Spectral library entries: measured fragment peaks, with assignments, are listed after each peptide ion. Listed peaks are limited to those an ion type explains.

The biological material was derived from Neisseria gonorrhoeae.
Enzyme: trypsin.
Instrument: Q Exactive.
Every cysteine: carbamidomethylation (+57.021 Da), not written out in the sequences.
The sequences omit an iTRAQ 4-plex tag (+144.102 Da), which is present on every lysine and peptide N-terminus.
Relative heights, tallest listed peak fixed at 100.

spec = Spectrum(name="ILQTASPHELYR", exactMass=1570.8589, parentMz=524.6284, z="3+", data=[(110.07, 33, "Imm-H"), (136.08, 15, "Imm-Y"), (145.11, 35, "intact tag"), (175.12, 27, "y1"), (207.12, 9, "internal PH-CO"), (230.20, 13, "a1"), (235.12, 30, "internal PH"), (239.11, 5, "internal HE-CO"), (242.15, 5, "internal LQ"), (258.19, 23, "b1"), (267.11, 14, "internal HE"), (321.16, 13, "y2-NH3"), (338.18, 9, "y2"), (362.18, 10, "internal HEL-H2O"), (364.16, 8, "internal PHE"), (371.28, 21, "b2"), (380.19, 6, "internal HEL"), (451.27, 32, "y3"), (471.35, 7, "a3"), (499.34, 46, "b3"), (562.30, 6, "y4-H2O"), (563.29, 4, "y4-NH3"), (580.31, 68, "y4"), (582.38, 49, "b4-H2O"), (600.39, 21, "b4"), (653.41, 8, "b5-H2O"), (671.43, 8, "b5"), (700.34, 7, "y5-NH3"), (717.37, 100, "y5"), (740.45, 16, "b6-H2O"), (758.46, 10, "b6"), (797.40, 5, "y6-NH3"), (814.42, 70, "y6"), (901.45, 27, "y7"), (972.49, 16, "y8"), (992.57, 5, "b8"), (1073.53, 18, "y9"), (1571.87, 10, "parent")])
Confidence: 99%

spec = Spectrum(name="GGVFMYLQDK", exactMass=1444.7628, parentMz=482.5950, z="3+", data=[(120.08, 4, "Imm-F"), (136.08, 39, "Imm-Y"), (145.11, 6, "intact tag"), (174.14, 1, "a1"), (202.13, 3, "b1"), (231.16, 3, "a2"), (258.65, 4, "y3-H2O^2"), (259.15, 13, "b2"), (291.21, 50, "y1"), (330.23, 34, "a3"), (358.22, 63, "b3"), (388.23, 1, "y2-H2O"), (389.22, 1, "y2-NH3"), (406.24, 22, "y2"), (477.29, 27, "a4"), (505.29, 100, "b4"), (516.29, 9, "y3-H2O"), (517.27, 34, "y3-NH3"), (534.30, 13, "y3"), (608.33, 15, "a5"), (636.33, 38, "b5"), (647.38, 11, "y4"), (771.40, 7, "a6"), (799.39, 7, "b6"), (810.44, 2, "y5")])
Confidence: 99%

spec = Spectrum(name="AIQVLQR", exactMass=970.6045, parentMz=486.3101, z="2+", data=[(145.11, 62, "intact tag"), (158.09, 6, "y1-NH3"), (175.12, 31, "y1"), (188.15, 25, "a1"), (216.15, 34, "b1"), (286.15, 15, "y2-NH3"), (301.24, 5, "a2"), (303.18, 6, "y2"), (329.23, 19, "b2"), (341.22, 13, "internal IQV"), (399.23, 10, "y3-NH3"), (416.26, 10, "y3"), (429.29, 7, "a3"), (457.29, 60, "b3"), (515.33, 21, "y4"), (528.37, 5, "a4"), (556.36, 31, "b4"), (626.36, 12, "y5-NH3"), (643.39, 45, "y5"), (669.44, 6, "b5"), (756.47, 64, "y6"), (971.61, 100, "parent")])
Confidence: 99%

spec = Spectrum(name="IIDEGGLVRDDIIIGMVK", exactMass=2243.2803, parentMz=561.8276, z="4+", data=[(145.11, 10, "intact tag"), (230.20, 3, "a1"), (258.19, 4, "b1"), (291.22, 34, "y1"), (371.28, 2, "b2"), (390.28, 17, "y2"), (486.30, 8, "b3"), (521.33, 7, "y3"), (549.32, 6, "b9^2"), (578.35, 27, "y4"), (615.35, 2, "b4"), (691.43, 5, "y5"), (729.39, 2, "b6"), (1309.68, 3, "b11-H2O"), (1327.70, 100, "b11"), (1412.78, 2, "a12"), (1440.79, 29, "b12"), (1553.87, 6, "b13")])
Confidence: 99%